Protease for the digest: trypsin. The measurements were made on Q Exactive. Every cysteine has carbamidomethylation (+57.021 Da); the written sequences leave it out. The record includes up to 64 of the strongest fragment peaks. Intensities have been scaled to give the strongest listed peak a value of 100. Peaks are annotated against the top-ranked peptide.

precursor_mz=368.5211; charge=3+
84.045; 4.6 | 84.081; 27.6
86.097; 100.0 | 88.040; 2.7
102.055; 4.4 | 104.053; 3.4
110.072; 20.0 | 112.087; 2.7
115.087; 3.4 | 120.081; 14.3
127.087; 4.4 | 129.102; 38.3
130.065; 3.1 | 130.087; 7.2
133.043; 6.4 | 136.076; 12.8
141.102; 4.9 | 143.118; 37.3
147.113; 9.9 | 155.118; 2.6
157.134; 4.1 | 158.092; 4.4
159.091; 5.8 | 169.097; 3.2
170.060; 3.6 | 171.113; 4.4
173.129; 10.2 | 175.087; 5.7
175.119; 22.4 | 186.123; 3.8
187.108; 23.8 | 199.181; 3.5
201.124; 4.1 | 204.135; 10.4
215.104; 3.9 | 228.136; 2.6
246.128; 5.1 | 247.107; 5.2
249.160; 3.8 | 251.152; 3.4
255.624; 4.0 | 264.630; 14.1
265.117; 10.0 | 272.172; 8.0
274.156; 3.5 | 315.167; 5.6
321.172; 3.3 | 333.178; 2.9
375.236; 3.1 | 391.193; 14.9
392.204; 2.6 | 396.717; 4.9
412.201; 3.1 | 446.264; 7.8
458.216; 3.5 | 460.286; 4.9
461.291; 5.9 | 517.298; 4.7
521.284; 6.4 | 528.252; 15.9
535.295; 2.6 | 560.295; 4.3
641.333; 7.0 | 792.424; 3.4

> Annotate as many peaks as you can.
imm. E-18: 84.045
imm. L/I: 86.097
imm. E: 102.055
imm. H: 110.072
imm. R-17: 112.087
imm. Y: 136.076
a2: 143.118
y1-17: 158.092
b2: 171.113
y1: 175.119
int(LH): 251.152
y4-18^2: 255.624
y4^2: 264.630
y5^2: 321.172
y3: 391.193
y7-18^2: 458.216
y4: 528.252
y5: 641.333

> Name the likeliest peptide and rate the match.
GLEYLHSER
Assignment confidence: 0.99
Other possibilities: none